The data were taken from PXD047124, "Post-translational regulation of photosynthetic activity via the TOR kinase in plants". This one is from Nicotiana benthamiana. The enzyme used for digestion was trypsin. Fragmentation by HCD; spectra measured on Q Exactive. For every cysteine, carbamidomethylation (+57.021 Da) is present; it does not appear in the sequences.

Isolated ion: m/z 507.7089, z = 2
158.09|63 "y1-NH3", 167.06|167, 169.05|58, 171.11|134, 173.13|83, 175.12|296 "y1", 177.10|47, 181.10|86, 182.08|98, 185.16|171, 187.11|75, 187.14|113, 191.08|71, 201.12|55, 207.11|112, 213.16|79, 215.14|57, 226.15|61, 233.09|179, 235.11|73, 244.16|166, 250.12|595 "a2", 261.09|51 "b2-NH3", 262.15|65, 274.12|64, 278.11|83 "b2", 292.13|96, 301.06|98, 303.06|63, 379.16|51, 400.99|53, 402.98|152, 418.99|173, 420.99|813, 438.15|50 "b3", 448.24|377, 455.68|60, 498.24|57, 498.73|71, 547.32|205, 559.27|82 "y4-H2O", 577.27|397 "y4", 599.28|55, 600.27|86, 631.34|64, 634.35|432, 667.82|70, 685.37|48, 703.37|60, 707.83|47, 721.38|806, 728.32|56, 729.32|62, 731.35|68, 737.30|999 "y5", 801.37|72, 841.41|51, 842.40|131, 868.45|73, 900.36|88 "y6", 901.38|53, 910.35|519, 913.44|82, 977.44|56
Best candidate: NYCESWR, strong
Modifications: only the fixed ones; Monoisotopic mass: 1013.4025 Da; Backbone bonds with an ion: 4 of 6; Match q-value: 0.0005; Observed mass: 1013.403 Da; Order not fixed by the main ion series: E4-W6